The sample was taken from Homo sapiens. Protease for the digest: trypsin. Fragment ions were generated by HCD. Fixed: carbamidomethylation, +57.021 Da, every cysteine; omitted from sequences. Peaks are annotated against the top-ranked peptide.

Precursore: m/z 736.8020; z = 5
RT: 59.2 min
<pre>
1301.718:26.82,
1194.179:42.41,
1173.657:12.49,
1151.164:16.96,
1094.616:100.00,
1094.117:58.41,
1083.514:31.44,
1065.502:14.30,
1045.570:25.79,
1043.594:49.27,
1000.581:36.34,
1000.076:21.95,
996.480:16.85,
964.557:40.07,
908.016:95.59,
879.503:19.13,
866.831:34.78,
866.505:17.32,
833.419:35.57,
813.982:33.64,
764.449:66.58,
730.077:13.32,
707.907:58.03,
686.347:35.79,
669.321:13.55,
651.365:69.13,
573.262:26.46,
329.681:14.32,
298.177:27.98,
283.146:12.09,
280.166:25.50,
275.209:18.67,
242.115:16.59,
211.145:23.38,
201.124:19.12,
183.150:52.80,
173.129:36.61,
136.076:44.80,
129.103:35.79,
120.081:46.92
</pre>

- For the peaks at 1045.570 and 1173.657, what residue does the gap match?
  Gap 128.087: lysine (K), residue mass 128.095.

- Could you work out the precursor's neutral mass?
  The value is 3678.974 Da, the product of (m/z − 1.00728) and 5.

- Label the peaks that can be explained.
  275.21 is y2 +KK, 1045.57 is y9, 1173.66 is y10 +K, 1301.72 is y12 +GA, 651.37 is y12++, 707.91 is y13++ +L, 764.45 is y14++ +L, 813.98 is y15++ +V, 879.50 is y16++ +M, 908.02 is y17++ +G, 964.56 is y18++ +L, 1000.08 is y19++ +A, 1043.59 is y20++ +S, 1094.12 is y21++ +T, 1194.18 is y23++ +SI, 866.51 is y25+++ +PI, 573.26 is b5, 686.35 is b6 +I, 833.42 is b7 +F, 996.48 is b8 +Y, 1083.51 is b9 +S, 129.10 is y1-H2O, 669.32 is b6-NH3, 1065.50 is b9-H2O, 173.13 is internal IS-CO, 183.15 is internal PI-CO, 201.12 is internal IS, 211.15 is internal PI, 280.17 is internal SPI-H2O, 298.18 is internal SPI, 120.08 is imm. F, 136.08 is imm. Y, 1000.58 is y19++ M+1, 1094.62 is y21++ M+1

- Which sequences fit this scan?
  SKENNIFYSPISITSALGMVLLGAKDNTAQQIKK
Match confidence: 0.99

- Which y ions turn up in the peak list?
  y2, y9, y10, y12, y13, y14, y15, y16, y17, y18, y19, y20, y21, y23 and y25.